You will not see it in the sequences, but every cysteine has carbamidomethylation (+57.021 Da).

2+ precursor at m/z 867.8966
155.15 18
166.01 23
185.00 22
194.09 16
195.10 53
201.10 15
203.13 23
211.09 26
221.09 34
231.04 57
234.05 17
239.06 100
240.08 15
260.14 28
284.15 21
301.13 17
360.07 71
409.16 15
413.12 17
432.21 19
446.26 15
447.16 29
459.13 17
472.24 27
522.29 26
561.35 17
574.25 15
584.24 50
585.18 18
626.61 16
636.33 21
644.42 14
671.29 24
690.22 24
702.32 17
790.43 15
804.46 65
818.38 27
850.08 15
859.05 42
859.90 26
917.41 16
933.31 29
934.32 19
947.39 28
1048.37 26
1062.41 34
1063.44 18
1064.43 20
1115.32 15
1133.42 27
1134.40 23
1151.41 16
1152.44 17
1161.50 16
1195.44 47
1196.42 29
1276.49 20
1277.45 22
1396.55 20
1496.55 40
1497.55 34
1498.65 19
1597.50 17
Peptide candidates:
#1 HTTSIFDDFSHYEK[+8.0142] (99%)
Mods: a heavy SILAC label on K14 | Molecular formula: C72[13C]6H107N17[15N]2O26 | Precursor error: +0.6 ppm | Share of listed intensity explained: 45% | Bond coverage: 10 of 13 | Species: Homo sapiens | Order not fixed by the main ion series: H1-T2, T3-I5
Matched peaks: 155.15 = y1 | 211.09 = a2 | 221.09 = b2-18 | 239.06 = b2 | 284.15 = y2 | 409.16 = b4-18 | 447.16 = y3 | 522.29 = b5-18 | 584.24 = y4 | 585.18 = y4 M+1 | 671.29 = y5 | 818.38 = y6 | 859.05 = precursor-18(2+) | 917.41 = b8 | 933.31 = y7 | 934.32 = y7 M+1 | 1048.37 = y8 | 1064.43 = b9 | 1133.42 = b10-18 | 1134.40 = b10-18 M+1 | 1151.41 = b10 | 1195.44 = y9 | 1196.42 = y9 M+1 | 1496.55 = y12 | 1497.55 = y12 M+1

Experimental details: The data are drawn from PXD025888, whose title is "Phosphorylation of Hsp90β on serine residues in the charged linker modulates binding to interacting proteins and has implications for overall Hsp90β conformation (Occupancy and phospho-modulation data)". Organism of origin: Homo sapiens. Data acquired on Orbitrap Fusion. The fragment scans are low resolution (about ±0.5 m/z).